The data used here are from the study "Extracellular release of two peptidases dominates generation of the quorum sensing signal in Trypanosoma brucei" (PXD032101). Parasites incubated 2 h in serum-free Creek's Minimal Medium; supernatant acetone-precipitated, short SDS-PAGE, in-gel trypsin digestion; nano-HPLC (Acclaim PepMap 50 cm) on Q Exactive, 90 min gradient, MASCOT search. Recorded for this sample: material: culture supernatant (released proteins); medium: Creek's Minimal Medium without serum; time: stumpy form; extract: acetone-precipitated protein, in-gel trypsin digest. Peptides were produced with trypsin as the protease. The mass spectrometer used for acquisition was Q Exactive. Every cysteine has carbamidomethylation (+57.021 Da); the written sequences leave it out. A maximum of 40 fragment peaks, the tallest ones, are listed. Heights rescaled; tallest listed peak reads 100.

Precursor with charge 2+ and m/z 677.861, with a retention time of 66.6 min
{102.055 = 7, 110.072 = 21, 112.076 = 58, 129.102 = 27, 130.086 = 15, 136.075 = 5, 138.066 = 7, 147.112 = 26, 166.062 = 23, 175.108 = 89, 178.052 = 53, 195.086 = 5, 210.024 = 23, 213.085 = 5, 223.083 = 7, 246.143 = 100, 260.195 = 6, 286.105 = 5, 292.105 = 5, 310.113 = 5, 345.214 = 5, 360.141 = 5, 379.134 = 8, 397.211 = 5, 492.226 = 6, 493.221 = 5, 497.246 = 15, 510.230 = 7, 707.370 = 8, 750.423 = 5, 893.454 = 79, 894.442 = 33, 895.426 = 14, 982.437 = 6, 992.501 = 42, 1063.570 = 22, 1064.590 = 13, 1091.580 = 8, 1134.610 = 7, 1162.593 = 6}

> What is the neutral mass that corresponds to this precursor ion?
The expression (m/z − 1.00728) × 2 evaluates to 1353.707 Da.

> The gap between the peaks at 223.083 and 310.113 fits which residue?
A difference of 87.030 is observed; it matches serine (S), residue mass 87.032.

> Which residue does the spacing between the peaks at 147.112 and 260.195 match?
The match is leucine or isoleucine (L/I): gap 113.083, residue mass 113.084.

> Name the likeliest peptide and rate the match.
(+27.99)-HGSSLLTEELIK
Confidence in the match: very likely

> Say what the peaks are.
147.112 [y1]; 260.195 [y2]; 166.062 [b1]; 223.083 [b2]; 310.113 [b3]; 510.230 [b5]; 982.437 [b9]; 129.102 [y1-H2O]; 130.086 [y1-NH3]; 292.105 [b3-H2O]; 379.134 [b4-H2O]; 492.226 [b5-H2O]; 138.066 [a1]; 195.086 [a2]; 102.055 [imm(E)]; 110.072 [imm(H)]

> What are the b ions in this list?
b1, b2, b3, b5 and b9.

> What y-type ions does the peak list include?
y1 and y2.

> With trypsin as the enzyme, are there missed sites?
Missed cleavages: none.

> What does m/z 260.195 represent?
Assignment for m/z 260.195: y2, i.e. the last 2 residues (IK), charge 1+.